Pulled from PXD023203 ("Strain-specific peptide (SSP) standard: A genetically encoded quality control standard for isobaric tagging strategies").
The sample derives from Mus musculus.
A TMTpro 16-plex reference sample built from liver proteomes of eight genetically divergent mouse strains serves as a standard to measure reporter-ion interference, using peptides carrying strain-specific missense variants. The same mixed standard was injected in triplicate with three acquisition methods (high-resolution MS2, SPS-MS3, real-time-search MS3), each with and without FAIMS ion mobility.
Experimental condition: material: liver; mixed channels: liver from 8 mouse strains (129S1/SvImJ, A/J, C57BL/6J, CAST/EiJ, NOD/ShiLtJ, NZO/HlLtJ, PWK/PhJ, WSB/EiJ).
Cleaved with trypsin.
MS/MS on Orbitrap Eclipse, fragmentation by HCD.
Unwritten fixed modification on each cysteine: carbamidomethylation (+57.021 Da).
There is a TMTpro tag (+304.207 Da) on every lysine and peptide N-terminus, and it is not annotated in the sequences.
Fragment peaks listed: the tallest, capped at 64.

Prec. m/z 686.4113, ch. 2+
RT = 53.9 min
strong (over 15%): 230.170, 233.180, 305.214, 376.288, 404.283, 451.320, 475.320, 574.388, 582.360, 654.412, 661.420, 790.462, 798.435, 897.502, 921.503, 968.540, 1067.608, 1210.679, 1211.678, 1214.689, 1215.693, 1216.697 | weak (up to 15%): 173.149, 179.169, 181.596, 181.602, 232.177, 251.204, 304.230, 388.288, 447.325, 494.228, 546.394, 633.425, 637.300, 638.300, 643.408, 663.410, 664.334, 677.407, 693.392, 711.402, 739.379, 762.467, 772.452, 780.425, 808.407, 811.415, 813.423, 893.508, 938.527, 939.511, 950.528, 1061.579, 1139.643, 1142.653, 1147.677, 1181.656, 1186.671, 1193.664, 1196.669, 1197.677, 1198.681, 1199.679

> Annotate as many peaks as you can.
y1 +K 451.320
y2 +M 582.360
y3 +E 711.402
y4 +S 798.435
y5 +V 897.502
y6 +A 968.540
b1 +V 404.283
b2 +A 475.320
b3 +V 574.388
b4 +S 661.420
b5 +E 790.462
b6 +M 921.503
y3-H2O 693.392
y4-H2O 780.425
y6-H2O 950.528
b4-H2O 643.408
b5-H2O 772.452
a1 376.288
a2 447.325
a3 546.394
a4 633.425
a5 762.467
a6 893.508
precursor-H2O++ 677.407
tag ion 305.214

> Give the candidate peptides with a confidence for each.
1) VAVSEMK 0.99

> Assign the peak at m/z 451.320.
The peak at m/z 451.320 is y1: the last residue (K), charge 1+.

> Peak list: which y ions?
y1, y2, y3, y4, y5 and y6.